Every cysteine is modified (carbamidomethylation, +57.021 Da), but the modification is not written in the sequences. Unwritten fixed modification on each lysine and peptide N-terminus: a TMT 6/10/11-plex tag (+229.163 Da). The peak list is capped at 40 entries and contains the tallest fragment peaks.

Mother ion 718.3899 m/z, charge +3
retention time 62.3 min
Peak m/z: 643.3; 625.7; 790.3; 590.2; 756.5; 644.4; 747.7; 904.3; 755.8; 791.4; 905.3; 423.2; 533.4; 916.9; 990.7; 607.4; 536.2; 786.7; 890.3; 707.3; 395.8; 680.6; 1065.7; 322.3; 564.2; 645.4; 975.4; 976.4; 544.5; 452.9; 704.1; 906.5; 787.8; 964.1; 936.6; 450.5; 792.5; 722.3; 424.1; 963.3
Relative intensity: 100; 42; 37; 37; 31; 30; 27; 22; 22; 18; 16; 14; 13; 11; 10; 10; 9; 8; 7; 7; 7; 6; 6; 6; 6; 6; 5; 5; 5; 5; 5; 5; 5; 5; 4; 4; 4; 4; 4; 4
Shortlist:
  SNLVPPVELANPENQFR 0.99
Modified residues: only the fixed ones; Elemental formula: C93[13C]4H154N25[15N]O29; Calculated mass: 2152.1480 Da; Bonds covered: 9 of 16; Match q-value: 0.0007; Protein: Guanine nucleotide-binding protein G(s) subunit alpha isoforms short (GNAS, P63092); Position in protein: 111-127; Species: Homo sapiens; Neutral mass: 2152.148 Da; Cleavage: one end was not made by the enzyme
Peak assignments: 395.8 is y6^2; 452.9 is y7^2; 533.4 is b8^2; 536.2 is y9-17^2 or y9-18^2; 564.2 is y4; 590.2 is b9^2; 625.7 is b10^2; 643.3 is b4; 644.4 is b4 M+1; 707.3 is y12^2; 755.8 is y13^2; 790.3 is y6; 791.4 is y6 M+1; 904.3 is y7; 905.3 is y7 M+1; 916.9 is b15^2; 936.6 is b7; 975.4 is y8; 1065.7 is b8

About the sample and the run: The sample originates from Homo sapiens. Experimental condition: material: cells (streptavidin-enriched proximity-labeled proteins); genotype: doxycycline-inducible AT1R-APEX overexpression; extract: biotin-streptavidin enrichment; method: TMT multiplexed labeling, Orbitrap. Cleavage enzyme: trypsin. The spectra were recorded with CID fragmentation. Fragment m/z values are accurate only to about 0.5.